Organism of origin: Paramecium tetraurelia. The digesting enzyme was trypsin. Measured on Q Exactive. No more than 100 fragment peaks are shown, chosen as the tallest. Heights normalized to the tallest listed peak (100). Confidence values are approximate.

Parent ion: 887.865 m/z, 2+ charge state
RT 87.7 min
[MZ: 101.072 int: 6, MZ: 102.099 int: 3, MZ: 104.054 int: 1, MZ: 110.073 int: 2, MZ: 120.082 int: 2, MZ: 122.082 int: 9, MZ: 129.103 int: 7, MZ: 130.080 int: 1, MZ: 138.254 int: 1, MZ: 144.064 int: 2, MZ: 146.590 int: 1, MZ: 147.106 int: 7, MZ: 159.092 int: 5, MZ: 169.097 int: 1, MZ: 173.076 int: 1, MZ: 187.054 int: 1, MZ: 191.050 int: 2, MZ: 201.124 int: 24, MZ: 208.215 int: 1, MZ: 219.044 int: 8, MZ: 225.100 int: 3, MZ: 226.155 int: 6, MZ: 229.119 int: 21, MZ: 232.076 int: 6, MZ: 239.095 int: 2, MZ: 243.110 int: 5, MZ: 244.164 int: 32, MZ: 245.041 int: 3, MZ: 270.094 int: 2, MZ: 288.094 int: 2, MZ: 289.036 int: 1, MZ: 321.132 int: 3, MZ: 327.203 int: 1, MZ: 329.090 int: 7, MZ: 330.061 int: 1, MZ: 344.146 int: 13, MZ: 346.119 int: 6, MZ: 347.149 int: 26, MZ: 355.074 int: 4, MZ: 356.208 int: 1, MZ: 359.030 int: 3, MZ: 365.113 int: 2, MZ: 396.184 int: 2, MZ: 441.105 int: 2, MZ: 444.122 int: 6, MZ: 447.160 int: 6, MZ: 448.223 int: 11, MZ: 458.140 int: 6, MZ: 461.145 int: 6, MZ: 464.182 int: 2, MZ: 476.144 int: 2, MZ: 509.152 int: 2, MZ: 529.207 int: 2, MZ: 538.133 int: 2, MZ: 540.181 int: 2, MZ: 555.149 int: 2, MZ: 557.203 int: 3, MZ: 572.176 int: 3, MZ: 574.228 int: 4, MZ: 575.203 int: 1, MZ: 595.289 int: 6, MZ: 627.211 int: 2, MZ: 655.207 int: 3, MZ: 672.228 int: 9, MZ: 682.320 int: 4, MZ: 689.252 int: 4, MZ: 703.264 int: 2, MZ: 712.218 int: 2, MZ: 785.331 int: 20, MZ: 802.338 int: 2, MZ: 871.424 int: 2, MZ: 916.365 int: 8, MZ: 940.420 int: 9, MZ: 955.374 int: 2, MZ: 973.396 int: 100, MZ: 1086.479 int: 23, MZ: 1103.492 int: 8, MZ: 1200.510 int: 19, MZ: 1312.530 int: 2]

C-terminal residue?
K, lysine.

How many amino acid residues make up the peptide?
It has 16 residues.

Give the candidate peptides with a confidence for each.
VEDCQNIGMCSFTCPK
Probability: 99%
Runners-up: -

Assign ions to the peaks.
ion	m/z
y_2+	244.164
y_4+	448.223
y_5+	595.289
y_6+	682.320
y_7+	785.331
y_8+	916.365
y_9+	973.396
y_10+	1086.479
y_11+	1200.510
b_2+	229.119
b_3+	344.146
b_4+	447.160
b_5+	575.203
b_6+	689.252
b_7+	802.338
y_1-H2O+	129.103
y_2-H2O+	226.155
y_9-H2O+	955.374
b_5-H2O+	557.203
b_6-NH3+	672.228
a_2+	201.124
int. CS	191.050
int. DC	219.044
int. CQ	232.076
int. QN	243.110
int. CQN	346.119
int. DCQN	461.145
int. EDCQ	476.144
imm(Q)	101.072
imm(M)	104.054
imm(F)	120.082

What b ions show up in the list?
b2, b3, b4, b5, b6 and b7.

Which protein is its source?
succinate dehydrogenase (GSPATT00018337001, A0DM52), residues 262 to 277; number of other genes with the same peptide: 3.